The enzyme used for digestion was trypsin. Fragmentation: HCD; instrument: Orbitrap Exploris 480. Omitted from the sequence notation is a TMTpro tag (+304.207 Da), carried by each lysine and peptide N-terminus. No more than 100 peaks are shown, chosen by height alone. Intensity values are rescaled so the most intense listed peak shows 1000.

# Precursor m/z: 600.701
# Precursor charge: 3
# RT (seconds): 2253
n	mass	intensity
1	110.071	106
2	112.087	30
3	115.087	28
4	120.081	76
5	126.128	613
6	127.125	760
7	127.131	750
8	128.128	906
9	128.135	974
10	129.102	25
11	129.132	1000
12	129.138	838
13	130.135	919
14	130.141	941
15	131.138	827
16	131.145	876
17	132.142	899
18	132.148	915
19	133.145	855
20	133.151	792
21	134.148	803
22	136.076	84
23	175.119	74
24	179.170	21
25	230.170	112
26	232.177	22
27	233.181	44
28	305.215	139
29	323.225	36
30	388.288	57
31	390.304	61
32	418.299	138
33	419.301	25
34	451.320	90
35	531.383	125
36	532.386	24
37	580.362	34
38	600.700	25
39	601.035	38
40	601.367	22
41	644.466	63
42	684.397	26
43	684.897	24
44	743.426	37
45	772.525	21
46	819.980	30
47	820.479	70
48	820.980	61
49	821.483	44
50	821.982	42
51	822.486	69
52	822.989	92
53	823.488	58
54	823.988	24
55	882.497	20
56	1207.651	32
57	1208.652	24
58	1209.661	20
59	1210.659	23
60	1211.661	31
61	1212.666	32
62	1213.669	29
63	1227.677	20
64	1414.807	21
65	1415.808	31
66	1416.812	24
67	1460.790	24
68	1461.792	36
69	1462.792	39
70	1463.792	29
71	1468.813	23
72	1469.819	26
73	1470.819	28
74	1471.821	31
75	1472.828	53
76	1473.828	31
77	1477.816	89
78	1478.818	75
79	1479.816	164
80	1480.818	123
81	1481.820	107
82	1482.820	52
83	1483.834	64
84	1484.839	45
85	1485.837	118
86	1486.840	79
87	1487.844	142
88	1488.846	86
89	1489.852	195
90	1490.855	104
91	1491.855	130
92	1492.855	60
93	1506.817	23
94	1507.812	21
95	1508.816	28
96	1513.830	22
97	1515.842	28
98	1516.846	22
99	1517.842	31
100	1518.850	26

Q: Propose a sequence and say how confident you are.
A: ILIQERYEK - 99%

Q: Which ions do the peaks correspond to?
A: 112.087 [imm R-NH3] | 126.128 [tag reporter] | 127.125 [tag reporter] | 127.131 [tag reporter] | 128.128 [tag reporter] | 128.135 [tag reporter] | 129.132 [tag reporter] | 129.138 [tag reporter] | 130.135 [tag reporter] | 130.141 [tag reporter] | 131.138 [tag reporter] | 131.145 [tag reporter] | 132.142 [tag reporter] | 132.148 [tag reporter] | 133.145 [tag reporter] | 133.151 [tag reporter] | 134.148 [tag reporter] | 136.076 [imm Y] | 305.215 [intact tag] | 390.304 [a1] | 418.299 [b1] | 419.301 [b1 iso1] | 451.320 [y1] | 531.383 [b2] | 532.386 [b2 iso1] | 580.362 [y2] | 600.700 [precursor^3] | 601.035 [precursor^3 iso1] | 601.367 [precursor^3 iso2] | 644.466 [b3] | 743.426 [y3] | 772.525 [b4] | 882.497 [y4-NH3]

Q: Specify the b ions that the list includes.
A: b1, b2, b3 and b4.